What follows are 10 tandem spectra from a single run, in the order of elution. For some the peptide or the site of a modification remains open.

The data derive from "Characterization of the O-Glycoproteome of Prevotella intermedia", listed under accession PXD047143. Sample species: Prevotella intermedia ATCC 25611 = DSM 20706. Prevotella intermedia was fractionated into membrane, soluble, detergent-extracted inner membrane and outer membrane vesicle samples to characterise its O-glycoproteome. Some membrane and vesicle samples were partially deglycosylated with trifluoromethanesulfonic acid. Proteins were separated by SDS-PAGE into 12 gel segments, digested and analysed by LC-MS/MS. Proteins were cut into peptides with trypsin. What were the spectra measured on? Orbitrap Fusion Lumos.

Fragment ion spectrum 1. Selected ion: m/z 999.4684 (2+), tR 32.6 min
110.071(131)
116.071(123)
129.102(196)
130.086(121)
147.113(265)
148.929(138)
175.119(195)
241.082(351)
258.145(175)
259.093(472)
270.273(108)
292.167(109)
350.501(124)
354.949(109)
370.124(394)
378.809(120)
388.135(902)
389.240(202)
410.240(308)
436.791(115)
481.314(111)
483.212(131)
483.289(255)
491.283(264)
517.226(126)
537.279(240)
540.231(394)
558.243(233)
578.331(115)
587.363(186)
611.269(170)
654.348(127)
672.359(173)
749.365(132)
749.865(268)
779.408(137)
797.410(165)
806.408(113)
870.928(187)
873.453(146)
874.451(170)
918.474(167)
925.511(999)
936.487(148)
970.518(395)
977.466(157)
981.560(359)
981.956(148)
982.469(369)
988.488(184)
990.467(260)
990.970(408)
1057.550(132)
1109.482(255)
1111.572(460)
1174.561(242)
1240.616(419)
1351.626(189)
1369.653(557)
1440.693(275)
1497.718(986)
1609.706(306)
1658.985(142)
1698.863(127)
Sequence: (+42.01)-TDELGAEEGEPRPADIEK
Assignment confidence: 65%
Marked peaks: 925.511 (y(8)), 1497.718 (y(14)), 388.135 (b(3)), 1369.653 (y(12)), 259.093 (b(2)), 1111.572 (y(10)), 1240.616 (y(11)), 990.970 (p-H2O^2+ 13C), 540.231 (b(5)-H2O), 370.124 (b(3)-H2O), 241.082 (b(2)-H2O), 1609.706 (b(15)), 1440.693 (y(13)), 147.113 (y(1)), 990.467 (p-H2O^2+), 537.279 (PRPAD internal), 558.243 (b(5)), 389.240 (y(3)), 129.102 (y(1)-H2O), 258.145 (y(2)-H2O), 672.359 (y(6)), 611.269 (b(6)-H2O), 749.365 (y(14)^2+), 483.212 (b(4)-H2O), 654.348 (y(6)-H2O), 116.071 (a(1)), 130.086 (y(1)-NH3)

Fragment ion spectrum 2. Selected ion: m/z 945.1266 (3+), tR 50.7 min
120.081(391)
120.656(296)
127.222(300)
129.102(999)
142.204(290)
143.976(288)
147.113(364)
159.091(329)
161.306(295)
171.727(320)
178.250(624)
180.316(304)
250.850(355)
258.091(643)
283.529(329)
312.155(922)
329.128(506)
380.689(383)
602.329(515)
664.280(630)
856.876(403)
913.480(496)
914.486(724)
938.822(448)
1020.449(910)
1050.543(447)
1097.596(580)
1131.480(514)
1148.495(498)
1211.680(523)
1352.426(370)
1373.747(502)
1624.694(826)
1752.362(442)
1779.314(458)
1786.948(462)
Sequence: KAW(+15.99)SIPVDIALPC(+57.02)AFQNELSEDDAK
Assignment confidence: 35%
Marked peaks: 129.102 (y(1)-H2O), 312.155 (PVD internal), 1020.449 (y(9)), 664.280 (y(6)), 1097.596 (b(10)), 602.329 (b(5)), 1131.480 (y(10)-NH3), 329.128 (PC(+57.02)A internal), 1148.495 (y(10)), 913.480 (b(8)), 120.081 (immonium F), 147.113 (y(1)), 159.091 (immonium W)

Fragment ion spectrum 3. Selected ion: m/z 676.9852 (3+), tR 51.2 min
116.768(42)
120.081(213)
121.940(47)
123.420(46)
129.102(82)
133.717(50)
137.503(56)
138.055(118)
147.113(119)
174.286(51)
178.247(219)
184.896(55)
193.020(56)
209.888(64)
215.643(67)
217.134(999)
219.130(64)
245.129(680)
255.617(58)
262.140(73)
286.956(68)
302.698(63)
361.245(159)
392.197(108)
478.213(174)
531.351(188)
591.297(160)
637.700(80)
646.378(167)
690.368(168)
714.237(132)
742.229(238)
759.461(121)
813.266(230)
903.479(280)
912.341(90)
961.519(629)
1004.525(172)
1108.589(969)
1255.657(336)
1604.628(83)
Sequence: AM(+15.99)LEDIAVLTGGVVISEDK and an iron(III) ion in place of three protons (+52.911 Da), position not fixed by the fragments
Assignment confidence: 90%
Marked peaks: 903.479 (y(9)), 742.229 (b(6)), 813.266 (b(7)), 478.213 (y(4)), 1004.525 (y(10)), 690.368 (y(6)), 591.297 (y(5)), 714.237 (a(6)), 147.113 (y(1)), 912.341 (b(8)), 129.102 (y(1)-H2O), 262.140 (y(2))

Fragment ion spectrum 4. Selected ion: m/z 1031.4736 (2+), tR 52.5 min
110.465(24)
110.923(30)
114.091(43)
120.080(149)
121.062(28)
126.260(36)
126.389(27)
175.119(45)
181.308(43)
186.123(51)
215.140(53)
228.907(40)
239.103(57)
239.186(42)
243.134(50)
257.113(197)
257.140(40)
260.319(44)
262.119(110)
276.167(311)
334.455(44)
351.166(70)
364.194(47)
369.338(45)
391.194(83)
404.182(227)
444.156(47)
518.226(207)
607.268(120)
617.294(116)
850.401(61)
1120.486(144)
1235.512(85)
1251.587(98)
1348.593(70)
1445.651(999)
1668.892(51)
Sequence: (+42.01)-VDFNVPLDENGNVTDDTR
Assignment confidence: 85%
Theoretical neutral mass: 2060.9287 Da | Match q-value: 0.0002 | Species: Prevotella intermedia | Order taken from the database: V1-D2, E9-V13, T14-D15
Marked peaks: 1445.651 (y(13)), 276.167 (y(2)), 404.182 (b(3)), 518.226 (b(4)), 257.113 (b(2)), 120.080 (immonium F), 1120.486 (y(10)), 607.268 (y(5)), 617.294 (b(5)), 262.119 (FN internal), 1235.512 (y(11)), 391.194 (y(3)), 1348.593 (y(12)), 239.103 (b(2)-H2O), 175.119 (y(1)), 114.091 (a(1))

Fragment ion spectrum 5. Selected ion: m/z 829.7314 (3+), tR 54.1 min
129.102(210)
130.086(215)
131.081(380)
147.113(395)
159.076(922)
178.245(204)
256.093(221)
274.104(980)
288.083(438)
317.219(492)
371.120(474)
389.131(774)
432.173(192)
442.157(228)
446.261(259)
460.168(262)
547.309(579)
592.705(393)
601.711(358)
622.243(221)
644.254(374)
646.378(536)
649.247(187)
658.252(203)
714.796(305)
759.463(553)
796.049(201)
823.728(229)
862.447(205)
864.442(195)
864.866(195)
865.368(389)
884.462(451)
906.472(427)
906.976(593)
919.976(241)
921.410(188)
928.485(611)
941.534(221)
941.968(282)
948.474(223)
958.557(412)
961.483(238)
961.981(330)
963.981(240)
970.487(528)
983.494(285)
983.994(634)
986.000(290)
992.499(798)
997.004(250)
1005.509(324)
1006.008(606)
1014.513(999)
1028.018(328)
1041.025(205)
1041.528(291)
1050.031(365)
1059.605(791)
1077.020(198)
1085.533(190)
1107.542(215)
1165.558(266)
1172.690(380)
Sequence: TGDDAGDGTTTATILTQAIVTEGLK, carrying a calcium ion in place of two protons (+37.947 Da) at an undetermined site
Assignment confidence: 90%
Marked peaks: 1014.513 (y(20)^2+), 274.104 (b(3)), 159.076 (b(2)), 1059.605 (y(10)), 389.131 (b(4)), 1006.008 (y(20)-NH3^2+), 547.309 (y(5)), 759.463 (y(7)), 646.378 (y(6)), 317.219 (y(3)), 371.120 (b(4)-H2O), 288.083 (GDD internal), 958.557 (y(9)), 147.113 (y(1)), 131.081 (a(2)), 1172.690 (y(11)), 1050.031 (y(21)^2+), 1005.509 (y(20)-H2O^2+), 1041.528 (y(21)-NH3^2+), 986.000 (y(19)^2+), 460.168 (b(5)), 446.261 (y(4)), 823.728 (p-H2O^3+), 442.157 (b(5)-H2O), 256.093 (b(3)-H2O), 941.534 (y(9)-NH3), 130.086 (y(1)-NH3), 1107.542 (y(22)^2+), 129.102 (y(1)-H2O), 1041.025 (y(21)-H2O^2+), 796.049 (y(24)^3+), 432.173 (a(5))

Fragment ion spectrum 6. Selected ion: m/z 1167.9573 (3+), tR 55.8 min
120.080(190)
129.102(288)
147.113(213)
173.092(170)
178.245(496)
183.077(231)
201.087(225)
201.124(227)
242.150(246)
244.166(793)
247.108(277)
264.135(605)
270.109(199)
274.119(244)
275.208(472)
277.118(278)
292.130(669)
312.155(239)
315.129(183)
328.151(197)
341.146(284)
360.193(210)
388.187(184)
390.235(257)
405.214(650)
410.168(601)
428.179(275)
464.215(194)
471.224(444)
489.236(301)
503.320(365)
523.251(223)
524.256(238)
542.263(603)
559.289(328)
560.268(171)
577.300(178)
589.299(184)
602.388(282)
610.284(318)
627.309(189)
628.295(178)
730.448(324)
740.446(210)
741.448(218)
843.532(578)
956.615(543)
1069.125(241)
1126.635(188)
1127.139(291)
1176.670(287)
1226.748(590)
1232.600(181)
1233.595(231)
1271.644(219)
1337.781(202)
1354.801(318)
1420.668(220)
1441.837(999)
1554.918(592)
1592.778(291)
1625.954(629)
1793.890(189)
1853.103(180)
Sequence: QYITAIM(+15.99)NGELN(+0.98)GVQNLALSQGNVILQVLDKK
Assignment confidence: 85%
Theoretical neutral mass: 3500.8549 Da | Species: Prevotella intermedia | Order taken from the database: Q1-Y2, T4-A5, I6-L11, G13-Q15, N16-L17, G22-V24
Marked peaks: 1441.837 (y(13)), 292.130 (b(2)), 405.214 (b(3)), 1625.954 (y(15)), 264.135 (a(2)), 1554.918 (y(14)), 1226.748 (y(11)), 843.532 (y(7)), 956.615 (y(8)), 275.208 (y(2)), 503.320 (y(4)), 559.289 (b(5)-H2O), 730.448 (y(6)), 1354.801 (y(12)), 489.236 (b(4)-NH3), 1127.139 (y(21)^2+ 13C), 129.102 (y(1)-H2O), 602.388 (y(5)), 390.235 (y(3)), 242.150 (LQ internal), 274.119 (b(2)-H2O), 1069.125 (y(20)^2+), 1233.595 (b(11)-H2O 13C), 201.124 (LS internal), 147.113 (y(1)), 1337.781 (y(12)-NH3), 1126.635 (y(21)^2+), 388.187 (b(3)-NH3), 1232.600 (b(11)-H2O), 1853.103 (y(17)), 577.300 (b(5)), 560.268 (b(5)-NH3), 173.092 (TA internal)

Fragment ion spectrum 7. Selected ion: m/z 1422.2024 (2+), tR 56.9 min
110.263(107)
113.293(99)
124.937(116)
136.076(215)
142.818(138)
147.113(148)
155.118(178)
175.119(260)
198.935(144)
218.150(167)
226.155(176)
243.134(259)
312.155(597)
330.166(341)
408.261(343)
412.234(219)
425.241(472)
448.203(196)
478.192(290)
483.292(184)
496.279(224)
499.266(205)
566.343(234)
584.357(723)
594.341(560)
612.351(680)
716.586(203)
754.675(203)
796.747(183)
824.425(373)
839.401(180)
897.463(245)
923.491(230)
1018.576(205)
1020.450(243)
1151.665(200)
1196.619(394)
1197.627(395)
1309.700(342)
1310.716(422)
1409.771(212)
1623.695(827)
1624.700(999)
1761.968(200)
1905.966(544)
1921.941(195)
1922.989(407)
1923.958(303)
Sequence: no confident match

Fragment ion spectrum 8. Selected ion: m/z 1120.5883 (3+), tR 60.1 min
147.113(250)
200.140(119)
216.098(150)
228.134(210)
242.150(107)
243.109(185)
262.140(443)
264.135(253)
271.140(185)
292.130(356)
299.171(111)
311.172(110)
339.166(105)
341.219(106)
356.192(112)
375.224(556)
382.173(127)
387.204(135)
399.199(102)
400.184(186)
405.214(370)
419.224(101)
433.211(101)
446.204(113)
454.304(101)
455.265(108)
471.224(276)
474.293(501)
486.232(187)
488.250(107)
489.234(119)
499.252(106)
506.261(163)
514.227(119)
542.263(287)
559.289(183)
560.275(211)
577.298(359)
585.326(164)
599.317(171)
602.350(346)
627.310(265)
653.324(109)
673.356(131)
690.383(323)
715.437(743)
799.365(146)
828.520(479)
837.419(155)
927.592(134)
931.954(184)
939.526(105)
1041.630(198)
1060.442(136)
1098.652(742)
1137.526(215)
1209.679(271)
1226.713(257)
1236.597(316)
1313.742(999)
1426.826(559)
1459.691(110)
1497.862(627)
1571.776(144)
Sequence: QYITAIM(+15.99)NGEVN(+0.98)GVQNLALSQGNVILQVLDK
Assignment confidence: 75%
Lower-ranked matches: QYITAIM(+15.99)NGEVNGVQN(+0.98)LALSQGNVILQVLDK - 10%; QYITAIM(+15.99)NGEVNGVQ(+0.98)NLALSQGNVILQVLDK - 5%
Marked peaks (best match): 1313.742 (y(12)), 715.437 (y(6)), 1098.652 (y(10)), 1497.862 (y(14)), 1426.826 (y(13)), 375.224 (y(3)), 474.293 (y(4)), 828.520 (y(7)), 262.140 (y(2)), 405.214 (b(3)), 577.298 (b(5)), 292.130 (b(2)), 602.350 (y(5)), 690.383 (b(6)), 1236.597 (b(11)), 1209.679 (y(11)-NH3), 1226.713 (y(11)), 264.135 (a(2)), 147.113 (y(1)), 1137.526 (b(10)), 560.275 (b(5)-NH3), 228.134 (VQ internal), 1041.630 (y(9)), 400.184 (NGEV internal), 271.140 (GNV internal), 243.109 (QN internal), 559.289 (b(5)-H2O), 585.326 (y(5)-NH3), 506.261 (b(4)), 837.419 (b(7)), 216.098 (SQ internal), 1571.776 (b(15)-CH4SO), 387.204 (b(3)-H2O), 927.592 (y(8)), 673.356 (b(6)-NH3), 200.140 (VQ-CO internal), 489.234 (b(4)-NH3), 446.204 (AIM(+15.99)N internal), 356.192 (QNL internal), 299.171 (NLA internal), 455.265 (VQNL internal), 488.250 (b(4)-H2O), 242.150 (LQ internal), 341.219 (LQV internal), 399.199 (GVQN internal), 454.304 (VILQ internal), 433.211 (TAIM(+15.99) internal)

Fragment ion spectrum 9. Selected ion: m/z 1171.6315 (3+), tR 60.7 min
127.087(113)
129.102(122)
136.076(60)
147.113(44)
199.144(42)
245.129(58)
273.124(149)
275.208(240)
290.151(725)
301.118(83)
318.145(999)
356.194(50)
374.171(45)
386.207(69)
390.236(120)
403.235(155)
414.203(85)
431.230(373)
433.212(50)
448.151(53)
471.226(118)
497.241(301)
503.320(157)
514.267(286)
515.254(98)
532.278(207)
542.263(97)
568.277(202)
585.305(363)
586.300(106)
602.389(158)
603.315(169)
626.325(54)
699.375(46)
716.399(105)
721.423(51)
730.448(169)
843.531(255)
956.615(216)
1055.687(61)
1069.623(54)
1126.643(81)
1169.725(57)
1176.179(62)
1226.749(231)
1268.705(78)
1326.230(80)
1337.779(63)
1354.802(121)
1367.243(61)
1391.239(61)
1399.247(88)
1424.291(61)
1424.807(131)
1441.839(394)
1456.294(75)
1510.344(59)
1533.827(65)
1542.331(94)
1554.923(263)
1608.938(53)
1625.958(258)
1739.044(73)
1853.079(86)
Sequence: (+26.02)-QYITAIM(+15.99)NGEVNGVQNLALSQGNVILQVLDKK
Assignment confidence: 90%
Theoretical neutral mass: 3511.8709 Da | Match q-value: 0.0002 | Order taken from the database: Q1-Y2, M7-N8, G9-Q15
Marked peaks: 318.145 (b(2)), 290.151 (a(2)), 1441.839 (y(13)), 431.230 (b(3)), 585.305 (b(5)-H2O), 514.267 (b(4)-H2O), 1554.923 (y(14)), 1625.958 (y(15)), 843.531 (y(7)), 275.208 (y(2)), 1226.749 (y(11)), 956.615 (y(8)), 532.278 (b(4)), 730.448 (y(6)), 603.315 (b(5)), 602.389 (y(5)), 503.320 (y(4)), 403.235 (a(3)), 1424.807 (y(13)-NH3), 129.102 (y(1)-H2O), 1354.802 (y(12)), 390.236 (y(3)), 127.087 (a(1)), 716.399 (b(6)), 515.254 (b(4)-NH3), 1399.247 (y(26)^2+), 1853.079 (y(17)), 414.203 (b(3)-NH3), 301.118 (b(2)-NH3), 1268.705 (y(24)^2+), 1739.044 (y(16)), 1337.779 (y(12)-NH3), 1055.687 (y(9)), 1367.243 (y(26)-CH4SO^2+), 136.076 (immonium Y), 1169.725 (y(10)), 1608.938 (y(15)-NH3), 448.151 (M(+15.99)NGE internal), 721.423 (y(13)^2+), 433.212 (TAIM(+15.99) internal), 356.194 (QNL internal), 699.375 (b(6)-NH3), 147.113 (y(1))

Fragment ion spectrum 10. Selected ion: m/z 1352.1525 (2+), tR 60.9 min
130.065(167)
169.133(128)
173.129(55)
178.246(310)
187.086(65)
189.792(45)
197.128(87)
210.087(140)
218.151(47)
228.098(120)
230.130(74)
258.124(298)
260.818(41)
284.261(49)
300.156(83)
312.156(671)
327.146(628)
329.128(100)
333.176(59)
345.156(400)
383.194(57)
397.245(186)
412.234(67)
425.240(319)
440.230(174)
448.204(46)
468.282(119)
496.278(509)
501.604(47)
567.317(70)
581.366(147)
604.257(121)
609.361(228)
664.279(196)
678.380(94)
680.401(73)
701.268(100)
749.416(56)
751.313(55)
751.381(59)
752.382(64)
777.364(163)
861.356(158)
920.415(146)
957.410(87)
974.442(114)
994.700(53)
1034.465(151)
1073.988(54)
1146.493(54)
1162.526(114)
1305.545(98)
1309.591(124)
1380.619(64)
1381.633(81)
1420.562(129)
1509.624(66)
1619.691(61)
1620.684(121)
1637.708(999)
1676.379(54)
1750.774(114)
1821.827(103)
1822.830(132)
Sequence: AWSIPVDIALPC(+57.02)AFQNE(+14.02)LSEDDAK
Assignment confidence: 90%
Theoretical neutral mass: 2702.2898 Da | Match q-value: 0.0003 | Order taken from the database: A1-W2, I4-I8, P11-C12, S19-E20, A23-K24
Marked peaks: 1637.708 (y(14)), 312.156 (PVD internal), 327.146 (b(3)-H2O), 496.278 (PVDIA internal), 345.156 (b(3)), 425.240 (IPVD internal), 258.124 (b(2)), 609.361 (PVDIAL internal), 664.279 (y(6)), 397.245 (SIPV internal), 440.230 (b(4)-H2O), 777.364 (y(7)), 1034.465 (y(9)), 920.415 (y(8)), 1822.830 (y(16) 13C), 169.133 (PV-CO internal), 1309.591 (y(11)), 604.257 (PC(+57.02)AFQ internal), 1620.684 (y(14)-NH3), 1750.774 (y(15)), 1162.526 (y(10)), 1821.827 (y(16)), 329.128 (PC(+57.02)A internal), 197.128 (PV internal), 300.156 (DIA internal), 1381.633 (y(12) 13C), 230.130 (a(2)), 1380.619 (y(12)), 1619.691 (y(14)-H2O), 333.176 (y(3)), 751.381 (b(7)-H2O), 218.151 (y(2)), 448.204 (y(4))